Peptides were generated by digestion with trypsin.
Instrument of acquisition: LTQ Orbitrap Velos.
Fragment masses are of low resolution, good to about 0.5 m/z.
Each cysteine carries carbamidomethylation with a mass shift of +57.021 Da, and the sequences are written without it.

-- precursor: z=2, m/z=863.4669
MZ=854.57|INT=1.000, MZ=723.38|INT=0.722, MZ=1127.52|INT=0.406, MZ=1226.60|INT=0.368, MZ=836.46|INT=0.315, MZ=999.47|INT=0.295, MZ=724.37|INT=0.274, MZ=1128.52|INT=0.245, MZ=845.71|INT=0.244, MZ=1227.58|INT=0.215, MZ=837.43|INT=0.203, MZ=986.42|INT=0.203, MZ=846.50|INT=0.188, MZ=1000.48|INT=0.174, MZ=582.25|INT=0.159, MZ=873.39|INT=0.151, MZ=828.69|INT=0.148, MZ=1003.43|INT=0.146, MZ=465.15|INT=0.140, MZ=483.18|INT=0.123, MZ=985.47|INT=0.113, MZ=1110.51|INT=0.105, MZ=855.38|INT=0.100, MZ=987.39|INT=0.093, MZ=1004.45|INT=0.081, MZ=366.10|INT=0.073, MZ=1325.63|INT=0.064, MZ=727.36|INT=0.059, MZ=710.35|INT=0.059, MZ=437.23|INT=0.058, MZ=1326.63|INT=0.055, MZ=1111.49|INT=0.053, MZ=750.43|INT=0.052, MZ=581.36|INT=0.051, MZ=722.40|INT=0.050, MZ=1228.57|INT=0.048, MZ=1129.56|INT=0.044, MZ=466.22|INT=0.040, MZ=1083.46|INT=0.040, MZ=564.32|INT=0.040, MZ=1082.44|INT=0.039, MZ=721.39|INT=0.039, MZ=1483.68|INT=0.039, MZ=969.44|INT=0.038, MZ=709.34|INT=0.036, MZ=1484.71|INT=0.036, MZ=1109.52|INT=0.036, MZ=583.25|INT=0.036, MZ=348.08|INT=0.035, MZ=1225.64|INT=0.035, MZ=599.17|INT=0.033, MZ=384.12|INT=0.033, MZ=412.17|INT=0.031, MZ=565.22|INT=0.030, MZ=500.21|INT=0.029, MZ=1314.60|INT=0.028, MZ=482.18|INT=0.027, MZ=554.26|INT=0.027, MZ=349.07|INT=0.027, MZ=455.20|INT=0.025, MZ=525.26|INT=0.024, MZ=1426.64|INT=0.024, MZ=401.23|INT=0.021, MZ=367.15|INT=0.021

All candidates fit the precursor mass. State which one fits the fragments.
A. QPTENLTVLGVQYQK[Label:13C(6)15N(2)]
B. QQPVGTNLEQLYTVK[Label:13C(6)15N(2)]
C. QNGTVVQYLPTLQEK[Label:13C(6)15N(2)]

Choose C, QNGTVVQYLPTLQEK[Label:13C(6)15N(2)]. The b and y ion matches total 1 for A, 0 for B and 17 for C.

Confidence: very high, 99%
Labelled peaks:
  384.12 b4-17
  401.23 b4
  412.17 y3
  482.18 b5-18
  483.18 b5-17
  500.21 b5
  525.26 y4
  564.32 y9(2+)
  581.36 b6-18
  582.25 b6-17
  583.25 b6-17 iso1
  599.17 b6
  709.34 b7-18
  710.35 b7-17
  723.38 y6
  724.37 y6 iso1
  727.36 b7
  836.46 y7
  837.43 y7 iso1
  854.57 prec-18(2+)
  873.39 b8-17
  985.47 b9-18
  986.42 b9-17
  987.39 b9-17 iso1
  999.47 y8
  1000.48 y8 iso1
  1003.43 b9
  1004.45 b9 iso1
  1082.44 b10-18
  1083.46 b10-17
  1109.52 y9-18
  1110.51 y9-17
  1111.49 y9-17 iso1
  1127.52 y9
  1128.52 y9 iso1
  1226.60 y10
  1227.58 y10 iso1
  1314.60 b12
  1325.63 y11
  1326.63 y11 iso1
  1426.64 y12
  1483.68 y13
  1484.71 y13 iso1